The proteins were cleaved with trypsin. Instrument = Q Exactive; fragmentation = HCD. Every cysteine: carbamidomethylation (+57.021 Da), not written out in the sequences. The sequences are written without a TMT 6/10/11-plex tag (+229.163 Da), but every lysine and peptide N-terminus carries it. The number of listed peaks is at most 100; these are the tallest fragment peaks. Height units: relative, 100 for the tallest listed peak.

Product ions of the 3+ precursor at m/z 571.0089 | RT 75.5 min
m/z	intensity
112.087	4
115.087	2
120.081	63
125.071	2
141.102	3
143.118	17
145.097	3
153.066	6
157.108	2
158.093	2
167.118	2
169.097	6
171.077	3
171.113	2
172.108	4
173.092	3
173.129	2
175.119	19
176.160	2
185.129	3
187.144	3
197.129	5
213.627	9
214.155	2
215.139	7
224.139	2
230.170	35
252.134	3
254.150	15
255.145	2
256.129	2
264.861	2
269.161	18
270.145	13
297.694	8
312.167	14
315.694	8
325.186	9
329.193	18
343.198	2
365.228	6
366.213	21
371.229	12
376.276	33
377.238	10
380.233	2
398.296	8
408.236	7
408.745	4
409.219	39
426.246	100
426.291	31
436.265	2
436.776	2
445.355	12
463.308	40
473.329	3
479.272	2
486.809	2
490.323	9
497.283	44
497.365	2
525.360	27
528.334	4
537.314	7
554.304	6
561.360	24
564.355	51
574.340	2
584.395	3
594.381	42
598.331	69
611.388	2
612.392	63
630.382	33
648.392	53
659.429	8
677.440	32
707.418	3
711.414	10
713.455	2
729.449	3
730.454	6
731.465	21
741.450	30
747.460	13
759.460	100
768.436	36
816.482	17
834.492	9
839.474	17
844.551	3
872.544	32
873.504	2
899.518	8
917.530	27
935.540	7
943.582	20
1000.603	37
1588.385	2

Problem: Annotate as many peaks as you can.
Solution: [(175.12, "y1 +R"), (329.19, "y3 +PG"), (426.25, "y4 +P"), (213.63, "y4++"), (497.28, "y5 +A"), (598.33, "y6 +T"), (711.41, "y7 +I"), (768.44, "y8 +G"), (839.47, "y9 +A"), (426.29, "b2 +PV"), (525.36, "b3 +V"), (612.39, "b4 +S"), (759.46, "b5 +F"), (872.54, "b6 +I"), (943.58, "b7 +A"), (1000.60, "b8 +G"), (157.11, "y1-H2O"), (158.09, "y1-NH3"), (312.17, "y3-NH3"), (408.24, "y4-H2O"), (409.22, "y4-NH3"), (935.54, "y10-NH3"), (594.38, "b4-H2O"), (741.45, "b5-H2O"), (398.30, "a2"), (497.37, "a3"), (584.40, "a4"), (731.47, "a5"), (844.55, "a6"), (141.10, "int(AP-CO)"), (143.12, "int(GI-CO)"), (145.10, "int(TA-CO)"), (169.10, "int(AP)"), (171.11, "int(GI)"), (173.09, "int(TA)"), (185.13, "int(IA)"), (187.14, "int(IT-CO)"), (197.13, "int(IT-H2O)"), (215.14, "int(IT)"), (252.13, "int(PPG)"), (270.15, "int(TAP)"), (343.20, "int(AGIT)"), (112.09, "R-NH3 immonium"), (120.08, "F immonium"), (230.17, "whole tag")]

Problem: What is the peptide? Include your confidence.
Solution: PVVSFIAGITAPPGR
ID confidence: 99%

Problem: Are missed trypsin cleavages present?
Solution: Count: 0.